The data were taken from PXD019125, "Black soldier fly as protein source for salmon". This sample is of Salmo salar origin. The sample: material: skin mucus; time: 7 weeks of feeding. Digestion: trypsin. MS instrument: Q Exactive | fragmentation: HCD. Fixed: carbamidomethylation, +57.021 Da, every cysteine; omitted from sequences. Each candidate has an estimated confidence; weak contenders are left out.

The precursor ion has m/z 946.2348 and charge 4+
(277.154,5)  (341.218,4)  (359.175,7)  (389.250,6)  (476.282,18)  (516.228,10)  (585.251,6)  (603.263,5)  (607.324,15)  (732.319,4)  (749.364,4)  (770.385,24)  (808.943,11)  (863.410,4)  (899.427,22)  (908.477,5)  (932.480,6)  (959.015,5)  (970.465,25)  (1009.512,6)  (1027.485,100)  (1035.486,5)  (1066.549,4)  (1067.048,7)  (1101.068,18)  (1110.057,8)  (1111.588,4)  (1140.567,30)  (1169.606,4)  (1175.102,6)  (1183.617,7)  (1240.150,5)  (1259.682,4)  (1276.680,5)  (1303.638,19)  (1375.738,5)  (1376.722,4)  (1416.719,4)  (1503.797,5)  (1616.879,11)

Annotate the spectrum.
389.25 [y3], 476.28 [y4], 607.32 [y5], 770.39 [y6], 899.43 [y7], 970.47 [y8], 1027.49 [y9], 1140.57 [y10], 1303.64 [y11], 1416.72 [y12], 359.18 [b3], 749.36 [b6], 1035.49 [b9], 1276.68 [b11], 1375.74 [b12], 1503.80 [b13], 1616.88 [b14], 808.94 [b14^2], 1066.55 [b19^2], 1240.15 [b22^2], 1101.07 [b20-H2O^2], 1175.10 [b21-NH3^2], 277.15 [internal-LY], 341.22 [internal-LVQ], 516.23 [internal-PTTTD], 603.26 [internal-PTTTDS], 1067.05 [b19^2 13C]

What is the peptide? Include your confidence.
NLMFKDSAQKLVQLPTTTDSFLYLGAEYMSTIR
Estimated probability: 99%

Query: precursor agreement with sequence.
-0.2 ppm, based on a calculated m/z of 946.2349.

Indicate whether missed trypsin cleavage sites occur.
2 missed: after K5 and K10.

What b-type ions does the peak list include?
b3, b6, b9, b11, b12, b13, b14, b19 and b22.

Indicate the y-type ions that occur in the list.
y3, y4, y5, y6, y7, y8, y9, y10, y11 and y12.